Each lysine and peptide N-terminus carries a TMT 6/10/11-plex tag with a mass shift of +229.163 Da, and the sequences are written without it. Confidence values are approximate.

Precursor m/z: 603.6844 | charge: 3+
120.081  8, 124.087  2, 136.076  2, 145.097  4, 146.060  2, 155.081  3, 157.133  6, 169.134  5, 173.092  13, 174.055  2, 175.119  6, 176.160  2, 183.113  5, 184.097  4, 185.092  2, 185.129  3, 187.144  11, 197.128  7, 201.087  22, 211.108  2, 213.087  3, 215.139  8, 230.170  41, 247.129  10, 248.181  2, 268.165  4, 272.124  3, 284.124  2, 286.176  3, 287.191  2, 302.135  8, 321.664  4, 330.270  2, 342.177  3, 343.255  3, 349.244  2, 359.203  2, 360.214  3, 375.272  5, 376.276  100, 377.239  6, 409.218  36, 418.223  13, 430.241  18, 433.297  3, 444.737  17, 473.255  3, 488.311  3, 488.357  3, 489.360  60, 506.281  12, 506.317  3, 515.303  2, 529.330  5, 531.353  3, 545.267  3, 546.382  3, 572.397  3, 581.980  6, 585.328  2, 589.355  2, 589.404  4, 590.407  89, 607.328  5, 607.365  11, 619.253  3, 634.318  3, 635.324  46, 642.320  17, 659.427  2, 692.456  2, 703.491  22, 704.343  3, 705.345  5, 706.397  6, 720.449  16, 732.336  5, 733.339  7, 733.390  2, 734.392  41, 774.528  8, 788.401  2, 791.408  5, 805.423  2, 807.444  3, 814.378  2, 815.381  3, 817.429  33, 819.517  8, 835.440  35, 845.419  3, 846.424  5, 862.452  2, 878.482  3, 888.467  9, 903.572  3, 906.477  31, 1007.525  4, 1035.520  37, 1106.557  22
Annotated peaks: 120.081 imm(F), 145.097 internal-TA-28, 155.081 internal-TA-18, 157.133 internal-AI-28, 173.092 internal-TA, 185.129 internal-AI, 187.144 internal-IT-28, 197.128 internal-IT-18, 201.087 internal-AE, 215.139 internal-IT, 230.170 cleaved tag, 268.165 internal-AIT-18, 272.124 internal-AEA, 284.124 internal-TAE-18, 286.176 internal-AIT, 287.191 y3-17^2+, 302.135 internal-TAE, 349.244 a1, 376.276 y1, 377.239 b1, 489.360 y2, 506.281 b2, 529.330 y8-18^2+, 572.397 y3-18, 590.407 y3, 607.328 a3, 635.324 b3, 703.491 y4, 706.397 a4, 734.392 b4, 774.528 y5, 807.444 a5, 817.429 b5-18, 835.440 b5, 878.482 a6, 888.467 b6-18, 903.572 y6, 906.477 b6, 1007.525 a7, 1035.520 b7, 1106.557 b8
Best candidate: FEEVTAEAITLK
Match confidence: high
PTMs: only the fixed ones; Chemical formula: C77[13C]8H139N15[15N]2O25; Precursor mass error: -1.3 ppm; Explained intensity: 71%; Bonds covered: 11 of 11; Source protein: Titin (TTN, A0A5F5PKC5); Precursor neutral mass: 1808.031 Da

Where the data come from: The specimen is from Equus caballus. The sample: strain: Warmblood; material: gluteus medius muscle; mixed groups: myofibrillar myopathy and control horses in one TMT10 set; extract: RIPA buffer protein extract, tryptic peptides. Proteins were cut into peptides with trypsin. Instrument used: Q Exactive HF.